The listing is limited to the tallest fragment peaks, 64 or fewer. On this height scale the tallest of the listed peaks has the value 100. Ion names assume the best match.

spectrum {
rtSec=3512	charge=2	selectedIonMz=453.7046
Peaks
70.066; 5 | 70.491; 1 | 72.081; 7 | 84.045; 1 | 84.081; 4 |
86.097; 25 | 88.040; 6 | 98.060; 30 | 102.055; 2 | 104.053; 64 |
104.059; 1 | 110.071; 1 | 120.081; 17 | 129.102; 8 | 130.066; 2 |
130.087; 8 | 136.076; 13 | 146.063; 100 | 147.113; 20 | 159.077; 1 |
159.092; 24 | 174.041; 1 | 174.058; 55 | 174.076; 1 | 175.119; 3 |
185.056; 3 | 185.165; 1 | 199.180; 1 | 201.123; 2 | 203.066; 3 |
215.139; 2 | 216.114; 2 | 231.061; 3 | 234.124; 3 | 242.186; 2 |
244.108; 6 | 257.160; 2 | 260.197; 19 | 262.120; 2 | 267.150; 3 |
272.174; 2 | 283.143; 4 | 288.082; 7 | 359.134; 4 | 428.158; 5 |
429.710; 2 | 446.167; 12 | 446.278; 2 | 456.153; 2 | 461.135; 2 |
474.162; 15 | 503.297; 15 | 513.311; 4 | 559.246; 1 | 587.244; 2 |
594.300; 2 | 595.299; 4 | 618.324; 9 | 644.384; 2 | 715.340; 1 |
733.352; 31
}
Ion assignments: 147.113 -> y(1); 260.197 -> y(2); 446.278 -> y(3); 503.297 -> y(4); 618.324 -> y(5); 733.352 -> y(6); 174.058 -> b(1); 461.135 -> b(4); 129.102 -> y(1)-H2O; 130.087 -> y(1)-NH3; 242.186 -> y(2)-H2O; 715.340 -> y(6)-H2O; 146.063 -> a(1); 203.066 -> int DD-CO; 216.114 -> int GW-CO; 231.061 -> int DD; 244.108 -> int GW; 288.082 -> int DDG; 359.134 -> int DGW; 474.162 -> int DDGW; 84.081 -> immonium K-NH3; 86.097 -> immonium L/I; 88.040 -> immonium D; 104.053 -> immonium M; 159.092 -> immonium W
Top hit: (+42.01)-MDDGWIK (0.99)
PTMs: acetylation on the N-terminus
Chemical formula: C40H59N9O13S
Monoisotopic mass: 905.3953 Da
Bonds covered: 6 of 6
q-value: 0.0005
Source protein: Calcium-transporting ATPase (PSYICH_LOCUS15424, A0A9P0DBF1)
Taxon: Psylliodes chrysocephalus

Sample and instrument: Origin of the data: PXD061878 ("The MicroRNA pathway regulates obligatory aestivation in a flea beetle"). Species: Psylliodes chrysocephalus. Conditions of this sample: material: whole body, adult females (pool of 4). For digestion, trypsin was used. The mass spectrometer used was Q Exactive, with HCD as the fragmentation method.